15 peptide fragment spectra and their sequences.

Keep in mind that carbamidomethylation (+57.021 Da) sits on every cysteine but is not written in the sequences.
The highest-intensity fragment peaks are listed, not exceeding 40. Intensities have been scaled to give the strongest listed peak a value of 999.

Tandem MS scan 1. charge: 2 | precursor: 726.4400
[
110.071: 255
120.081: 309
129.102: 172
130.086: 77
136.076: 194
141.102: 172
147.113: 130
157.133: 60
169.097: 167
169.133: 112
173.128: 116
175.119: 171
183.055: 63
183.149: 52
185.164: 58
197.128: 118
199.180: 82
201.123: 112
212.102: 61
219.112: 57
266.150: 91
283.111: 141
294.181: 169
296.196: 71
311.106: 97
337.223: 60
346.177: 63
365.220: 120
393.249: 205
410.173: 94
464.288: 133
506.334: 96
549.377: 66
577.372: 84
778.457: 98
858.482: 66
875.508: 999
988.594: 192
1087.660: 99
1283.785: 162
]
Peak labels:
175.119  y(1) +R
778.457  y(8)
875.508  y(9) +P
988.594  y(10) +L
1087.660  y(11) +V
1283.785  y(13) +PV
169.097  b(2) +AP
266.150  b(3) +P
365.220  b(4) +V
464.288  b(5) +V
577.372  b(6) +L
858.482  y(9)-NH3
141.102  a(2)
337.223  a(4)
549.377  a(6)
169.133  PV-CO internal
197.128  PV internal
294.181  PPV internal
296.196  PVV internal
393.249  PPVV internal
506.334  PPVVL internal
Proposed peptide: APPVVLPPPPAALGR (near certain, 99%)
Calculated mass: 1450.8660 Da

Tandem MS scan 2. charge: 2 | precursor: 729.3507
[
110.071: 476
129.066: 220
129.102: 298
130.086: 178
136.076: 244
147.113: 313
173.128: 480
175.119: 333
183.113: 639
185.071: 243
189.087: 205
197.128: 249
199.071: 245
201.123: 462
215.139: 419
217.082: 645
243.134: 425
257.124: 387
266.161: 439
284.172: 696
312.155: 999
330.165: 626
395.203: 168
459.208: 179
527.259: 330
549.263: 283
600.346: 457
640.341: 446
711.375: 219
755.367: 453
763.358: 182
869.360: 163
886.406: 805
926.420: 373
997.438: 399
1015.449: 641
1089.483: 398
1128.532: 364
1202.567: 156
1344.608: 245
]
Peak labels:
147.113  y(1) +K
284.172  y(2) +H
527.259  y(4) +NE
640.341  y(5) +L
755.367  y(6) +D
886.406  y(7) +M
1015.449  y(8) +E
1128.532  y(9) +L
1344.608  y(11) +SE
201.123  b(2) +IS
330.165  b(3) +E
129.102  y(1)-H2O
130.086  y(1)-NH3
266.161  y(2)-H2O
395.203  y(3)-H2O
997.438  y(8)-H2O
183.113  b(2)-H2O
312.155  b(3)-H2O
173.128  a(2)
189.087  SE-CO internal
199.071  SE-H2O internal
215.139  EL-CO internal
217.082  SE internal
243.134  EL internal
459.208  SELE internal
110.071  H immonium
Proposed peptide: ISELEMDLNEHK (near certain, 99%)
Calculated mass: 1456.6868 Da | Source protein: Prefoldin subunit 2 (LOC126912952, A0A2H1VM24) | Organism: Spodoptera frugiperda

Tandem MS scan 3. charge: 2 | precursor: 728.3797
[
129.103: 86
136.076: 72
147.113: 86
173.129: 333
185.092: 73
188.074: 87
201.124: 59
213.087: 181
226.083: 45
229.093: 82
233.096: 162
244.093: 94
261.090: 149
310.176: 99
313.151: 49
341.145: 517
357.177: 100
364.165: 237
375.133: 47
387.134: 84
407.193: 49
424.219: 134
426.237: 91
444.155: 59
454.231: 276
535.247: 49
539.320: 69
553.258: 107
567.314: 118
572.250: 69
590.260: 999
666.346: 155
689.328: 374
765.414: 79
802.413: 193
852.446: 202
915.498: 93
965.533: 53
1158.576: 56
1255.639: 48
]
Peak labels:
147.113  y(1) +K
364.165  y(3) +CG
590.260  y(5) +PE
689.328  y(6) +V
802.413  y(7) +I
915.498  y(8) +L
1158.576  y(10) +DQ
1255.639  y(11) +P
201.124  b(2) +SI
129.103  y(1)-H2O
572.250  y(5)-H2O
173.129  a(2)
185.092  PD-CO internal
213.087  PD internal
244.093  DQ internal
341.145  PDQ internal
357.177  DQL internal
387.134  PEC internal
444.155  PECG internal
454.231  IPDQ internal
567.314  PDQLI internal
Proposed peptide: SIPDQLIVPECGK (near certain, 99%)
Calculated mass: 1454.7439 Da

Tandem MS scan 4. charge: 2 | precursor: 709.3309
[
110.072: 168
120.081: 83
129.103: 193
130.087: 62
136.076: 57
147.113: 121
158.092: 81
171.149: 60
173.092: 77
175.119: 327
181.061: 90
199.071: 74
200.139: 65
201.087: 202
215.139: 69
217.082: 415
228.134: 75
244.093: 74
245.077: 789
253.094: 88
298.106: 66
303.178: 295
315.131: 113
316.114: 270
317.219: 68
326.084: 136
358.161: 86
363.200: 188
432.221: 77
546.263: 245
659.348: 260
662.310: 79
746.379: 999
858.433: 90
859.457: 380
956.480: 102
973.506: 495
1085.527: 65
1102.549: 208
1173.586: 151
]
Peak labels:
175.119  y(1) +R
303.178  y(2) +Q
432.221  y(3) +E
546.263  y(4) +N
659.348  y(5) +L
746.379  y(6) +S
859.457  y(7) +L
973.506  y(8) +N
1102.549  y(9) +E
1173.586  y(10) +A
245.077  b(2) +DE
316.114  b(3) +A
158.092  y(1)-NH3
956.480  y(8)-NH3
1085.527  y(9)-NH3
298.106  b(3)-H2O
217.082  a(2)
173.092  EA-CO internal
200.139  NL-CO internal
201.087  EA internal
228.134  NL internal
244.093  EN internal
315.131  AEN internal
Proposed peptide: DEAENLSLNEQR (near certain, 99%)
Calculated mass: 1416.6481 Da

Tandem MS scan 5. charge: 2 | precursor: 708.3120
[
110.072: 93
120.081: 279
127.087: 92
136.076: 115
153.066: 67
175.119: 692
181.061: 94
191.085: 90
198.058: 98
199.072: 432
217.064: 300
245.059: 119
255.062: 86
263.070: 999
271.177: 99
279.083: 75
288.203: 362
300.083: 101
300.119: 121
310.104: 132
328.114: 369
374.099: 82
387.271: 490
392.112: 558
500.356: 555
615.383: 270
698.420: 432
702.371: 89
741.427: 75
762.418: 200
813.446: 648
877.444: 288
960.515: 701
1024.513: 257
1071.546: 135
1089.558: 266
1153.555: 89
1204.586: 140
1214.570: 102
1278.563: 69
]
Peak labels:
175.119  y(1) +R
288.203  y(2) +I
387.271  y(3) +V
500.356  y(4) +I
615.383  y(5) +D
762.418  y(6) +M(+15.99)
877.444  y(7) +D
1024.513  y(8) +F
1153.555  y(9) +E
263.070  b(2) +M(+15.99)D
392.112  b(3) +E
271.177  y(2)-NH3
698.420  y(6)-CH4SO
813.446  y(7)-CH4SO
960.515  y(8)-CH4SO
1089.558  y(9)-CH4SO
1204.586  y(10)-CH4SO
199.072  b(2)-CH4SO
245.059  b(2)-H2O
328.114  b(3)-CH4SO
374.099  b(3)-H2O
120.081  F immonium
Proposed peptide: M(+15.99)DEFDM(+15.99)DIVIR (near certain, 99%)
Calculated mass: 1414.6109 Da

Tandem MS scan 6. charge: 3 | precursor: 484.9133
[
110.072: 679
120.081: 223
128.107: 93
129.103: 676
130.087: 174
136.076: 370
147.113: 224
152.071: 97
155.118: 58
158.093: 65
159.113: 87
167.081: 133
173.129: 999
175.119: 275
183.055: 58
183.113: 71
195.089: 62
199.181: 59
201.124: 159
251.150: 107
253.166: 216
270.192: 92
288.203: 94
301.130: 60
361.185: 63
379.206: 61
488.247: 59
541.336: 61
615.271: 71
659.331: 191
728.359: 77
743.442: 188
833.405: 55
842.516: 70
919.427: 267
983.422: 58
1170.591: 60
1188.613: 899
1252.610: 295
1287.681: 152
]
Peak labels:
175.119  y(1) +R
983.422  y(8)
1252.610  y(10) +LR
201.124  b(2) +TV
158.093  y(1)-NH3
488.247  y(4)-CH4SO
919.427  y(8)-CH4SO
1188.613  y(10)-CH4SO
1287.681  y(11)-CH4SO
183.113  b(2)-H2O
173.129  a(2)
136.076  Y immonium
Proposed peptide: TVLRPGNYTM(+15.99)ER (very likely, 90%)
Calculated mass: 1451.7191 Da

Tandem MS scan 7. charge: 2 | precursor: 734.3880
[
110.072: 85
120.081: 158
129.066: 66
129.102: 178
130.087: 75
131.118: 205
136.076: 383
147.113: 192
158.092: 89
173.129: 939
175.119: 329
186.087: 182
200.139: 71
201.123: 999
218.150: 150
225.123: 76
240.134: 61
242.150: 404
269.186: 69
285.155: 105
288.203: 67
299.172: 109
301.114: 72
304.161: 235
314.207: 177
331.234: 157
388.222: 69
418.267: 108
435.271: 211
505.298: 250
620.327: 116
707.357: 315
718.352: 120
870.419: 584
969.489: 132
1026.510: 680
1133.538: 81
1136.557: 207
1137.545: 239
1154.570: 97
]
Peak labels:
147.113  y(1) +K
218.150  y(2) +A
331.234  y(3) +L
418.267  y(4) +S
505.298  y(5) +S
620.327  y(6) +D
707.357  y(7) +S
870.419  y(8) +Y
969.489  y(9) +V
1026.510  y(10) +G
1154.570  y(11) +Q
201.123  b(2) +SL
314.207  b(3) +L
1137.545  b(11)
129.102  y(1)-H2O
130.087  y(1)-NH3
200.139  y(2)-H2O
1136.557  y(11)-H2O
173.129  a(2)
158.092  QG-CO internal
186.087  QG internal
242.150  LQ internal
285.155  QGV internal
299.172  LQG internal
136.076  Y immonium
Proposed peptide: SLLQGVYSDSSLAK (near certain, 99%)
Calculated mass: 1466.7617 Da

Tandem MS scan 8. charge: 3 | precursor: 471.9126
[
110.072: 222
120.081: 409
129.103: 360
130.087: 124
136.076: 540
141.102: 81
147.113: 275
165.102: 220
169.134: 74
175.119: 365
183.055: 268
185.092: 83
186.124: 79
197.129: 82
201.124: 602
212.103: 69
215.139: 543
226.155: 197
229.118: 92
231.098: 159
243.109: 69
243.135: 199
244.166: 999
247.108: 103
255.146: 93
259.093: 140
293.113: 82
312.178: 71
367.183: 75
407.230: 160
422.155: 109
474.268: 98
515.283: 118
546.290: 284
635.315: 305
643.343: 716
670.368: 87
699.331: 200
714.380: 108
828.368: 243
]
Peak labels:
175.119  y(1) +R
312.178  y(2) +H
546.290  y(4) +PH
643.343  y(5) +P
714.380  y(6) +A
229.118  b(2) +DL
201.124  a(2)
110.072  H immonium
Proposed peptide: DLQTELAPPHHR (near certain, 99%)
Calculated mass: 1412.7161 Da

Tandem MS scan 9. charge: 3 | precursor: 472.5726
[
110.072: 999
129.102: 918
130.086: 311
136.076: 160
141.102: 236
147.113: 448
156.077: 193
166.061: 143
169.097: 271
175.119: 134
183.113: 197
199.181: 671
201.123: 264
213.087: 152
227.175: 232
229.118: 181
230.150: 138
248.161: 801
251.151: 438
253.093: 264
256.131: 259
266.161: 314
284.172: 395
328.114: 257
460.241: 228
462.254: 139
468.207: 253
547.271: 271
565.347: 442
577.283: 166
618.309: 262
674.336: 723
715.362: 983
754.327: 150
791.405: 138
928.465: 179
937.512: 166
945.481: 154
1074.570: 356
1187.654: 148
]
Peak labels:
147.113  y(1) +K
248.161  y(2) +T
462.254  y(4) +DV
577.283  y(5) +D
674.336  y(6) +P
129.102  y(1)-H2O
130.086  y(1)-NH3
230.150  y(2)-H2O
328.114  PDD internal
Proposed peptide: LKDAAENPDDVTK (very likely, 90%)
Calculated mass: 1414.6940 Da

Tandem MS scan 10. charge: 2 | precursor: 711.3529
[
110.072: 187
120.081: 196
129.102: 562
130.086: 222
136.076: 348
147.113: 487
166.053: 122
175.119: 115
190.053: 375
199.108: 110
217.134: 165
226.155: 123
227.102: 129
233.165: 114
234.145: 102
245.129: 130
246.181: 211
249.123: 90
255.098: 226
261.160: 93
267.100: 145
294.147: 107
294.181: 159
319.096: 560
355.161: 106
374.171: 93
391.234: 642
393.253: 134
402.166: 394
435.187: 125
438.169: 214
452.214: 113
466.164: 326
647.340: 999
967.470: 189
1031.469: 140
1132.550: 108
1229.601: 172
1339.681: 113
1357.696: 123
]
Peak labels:
147.113  y(1) +K
294.181  y(2) +F
391.234  y(3) +P
226.155  b(2) +KP
1031.469  b(9)
129.102  y(1)-H2O
130.086  y(1)-NH3
1132.550  y(10)-CH4SO
1229.601  y(11)-CH4SO
452.214  b(4)-H2O
967.470  b(9)-CH4SO
120.081  F immonium
Proposed peptide: KPDETVM(+15.99)VDPFK (very likely, 90%)
Calculated mass: 1420.6908 Da | Source protein: Protein unc-45 homolog B (LOC118274680, A0A2H1V0Z9) | Organism: Spodoptera frugiperda

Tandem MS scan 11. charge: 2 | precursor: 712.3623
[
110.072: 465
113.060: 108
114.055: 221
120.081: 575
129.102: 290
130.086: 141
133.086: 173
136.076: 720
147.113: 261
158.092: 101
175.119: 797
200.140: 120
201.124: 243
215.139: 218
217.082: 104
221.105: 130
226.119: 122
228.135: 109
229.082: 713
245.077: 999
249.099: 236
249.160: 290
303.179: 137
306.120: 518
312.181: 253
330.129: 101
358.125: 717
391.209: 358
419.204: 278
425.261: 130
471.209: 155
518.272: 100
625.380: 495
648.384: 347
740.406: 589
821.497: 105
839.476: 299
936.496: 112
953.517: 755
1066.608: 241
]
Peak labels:
175.119  y(1) +R
312.181  y(2) +H
425.261  y(3) +I
625.380  y(5) +SL
740.406  y(6) +D
839.476  y(7) +V
953.517  y(8) +N
1066.608  y(9) +L
114.055  b(1) +(+42.01)-A
229.082  b(2) +D
358.125  b(3) +E
471.209  b(4) +L
158.092  y(1)-NH3
936.496  y(8)-NH3
330.129  a(3)
200.140  LN-CO internal
201.124  SL internal
217.082  DE-CO internal
228.135  LN internal
245.077  DE internal
110.072  H immonium
Proposed peptide: (+42.01)-ADELNVDSLIHR (near certain, 99%)
Calculated mass: 1422.7103 Da

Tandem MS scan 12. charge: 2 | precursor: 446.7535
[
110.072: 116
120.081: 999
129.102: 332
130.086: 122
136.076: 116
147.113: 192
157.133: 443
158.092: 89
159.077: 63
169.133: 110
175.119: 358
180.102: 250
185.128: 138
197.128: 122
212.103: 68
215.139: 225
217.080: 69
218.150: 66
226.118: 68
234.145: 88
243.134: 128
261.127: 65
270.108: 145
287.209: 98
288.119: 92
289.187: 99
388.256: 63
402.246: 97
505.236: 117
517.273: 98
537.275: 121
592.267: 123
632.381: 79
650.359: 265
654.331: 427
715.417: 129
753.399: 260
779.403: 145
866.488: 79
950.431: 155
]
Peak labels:
147.113  y(1) +K
218.150  y(2) +A
289.187  y(3) +A
388.256  y(4) +V
632.381  y(6) +ML
261.127  b(2) +LM(+15.99)
129.102  y(1)-H2O
130.086  y(1)-NH3
715.417  y(7)-CH4SO
197.128  b(2)-CH4SO
Proposed peptide: LM(+15.99)MLVAAK (very likely, 90%)
Calculated mass: 891.4922 Da

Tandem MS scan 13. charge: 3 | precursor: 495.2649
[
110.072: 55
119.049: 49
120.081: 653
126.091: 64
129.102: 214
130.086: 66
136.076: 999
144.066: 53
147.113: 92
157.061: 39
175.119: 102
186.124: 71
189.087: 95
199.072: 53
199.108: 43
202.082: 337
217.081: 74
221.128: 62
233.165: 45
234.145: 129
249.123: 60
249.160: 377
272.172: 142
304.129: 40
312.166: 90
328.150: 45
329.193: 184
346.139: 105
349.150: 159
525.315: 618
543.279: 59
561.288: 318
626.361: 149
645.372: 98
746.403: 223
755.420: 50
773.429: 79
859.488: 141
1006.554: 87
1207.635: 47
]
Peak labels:
147.113  y(1) +K
234.145  y(2) +S
561.288  y(5) +PTE
746.403  y(7) +GK
859.488  y(8) +L
1006.554  y(9) +F
1207.635  y(11) +SN
129.102  y(1)-H2O
130.086  y(1)-NH3
543.279  y(5)-H2O
249.160  a(2)
186.124  GK internal
189.087  ES-CO internal
199.072  ES-H2O internal
199.108  PT internal
202.082  SN internal
217.081  ES internal
328.150  PTE internal
349.150  SNF internal
120.081  F immonium
136.076  Y immonium
Proposed peptide: YISNFLGKPTESK (near certain, 99%)
Calculated mass: 1482.7718 Da | Source protein: hydroxymethylglutaryl-CoA lyase (LOC118274250, A0A9R0DC11) | Organism: Spodoptera frugiperda

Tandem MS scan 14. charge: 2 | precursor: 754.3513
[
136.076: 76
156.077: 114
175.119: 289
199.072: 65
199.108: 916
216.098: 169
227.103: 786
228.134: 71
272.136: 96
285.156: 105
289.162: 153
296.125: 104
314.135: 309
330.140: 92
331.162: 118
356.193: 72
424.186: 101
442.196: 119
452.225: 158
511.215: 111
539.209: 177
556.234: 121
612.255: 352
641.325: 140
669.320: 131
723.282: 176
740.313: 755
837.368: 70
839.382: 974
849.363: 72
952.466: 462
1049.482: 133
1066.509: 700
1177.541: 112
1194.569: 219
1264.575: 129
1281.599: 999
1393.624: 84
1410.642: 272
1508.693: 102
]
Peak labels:
175.119  y(1) +R
289.162  y(2) +N
452.225  y(3) +Y
612.255  y(4) +C
740.313  y(5) +Q
839.382  y(6) +V
952.466  y(7) +L
1066.509  y(8) +N
1194.569  y(9) +Q
1281.599  y(10) +S
1410.642  y(11) +E
227.103  b(2) +PE
314.135  b(3) +S
442.196  b(4) +Q
556.234  b(5) +N
669.320  b(6) +L
272.136  y(2)-NH3
723.282  y(5)-NH3
1049.482  y(8)-NH3
1177.541  y(9)-NH3
1264.575  y(10)-NH3
1393.624  y(11)-NH3
296.125  b(3)-H2O
424.186  b(4)-H2O
539.209  b(5)-NH3
199.108  a(2)
641.325  a(6)
216.098  SQ internal
228.134  NL internal
330.140  SQN internal
356.193  QNL internal
136.076  Y immonium
Proposed peptide: PESQNLVQCYNR (near certain, 99%)
Calculated mass: 1506.6885 Da

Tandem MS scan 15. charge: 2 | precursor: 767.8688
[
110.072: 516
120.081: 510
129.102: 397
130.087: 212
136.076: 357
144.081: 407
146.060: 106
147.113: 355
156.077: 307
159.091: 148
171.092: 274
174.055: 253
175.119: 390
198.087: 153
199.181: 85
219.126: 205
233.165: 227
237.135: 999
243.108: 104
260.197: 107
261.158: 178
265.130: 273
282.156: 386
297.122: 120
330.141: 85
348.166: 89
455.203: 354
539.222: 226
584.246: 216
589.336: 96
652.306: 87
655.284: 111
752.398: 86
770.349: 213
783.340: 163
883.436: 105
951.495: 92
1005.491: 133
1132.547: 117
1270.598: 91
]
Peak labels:
147.113  y(1) +K
770.349  y(7)
883.436  y(8) +I
297.122  b(3) +(-17.03)-QGQ
539.222  b(5) +NQ
652.306  b(6) +L
129.102  y(1)-H2O
130.087  y(1)-NH3
120.081  F immonium
Proposed peptide: (-17.03)-QGQNQLITCSGAFK (very likely, 90%)
Calculated mass: 1533.7246 Da

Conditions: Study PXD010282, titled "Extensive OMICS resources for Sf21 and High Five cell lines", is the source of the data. Species in the dataset: Spodoptera frugiperda and Trichoplusia ni. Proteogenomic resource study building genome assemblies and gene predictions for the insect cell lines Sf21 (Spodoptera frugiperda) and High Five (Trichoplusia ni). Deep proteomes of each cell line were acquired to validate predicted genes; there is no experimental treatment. Proteins were subjected to digestion with trypsin. The software merged each recognised isotope cluster into one peak at charge 1.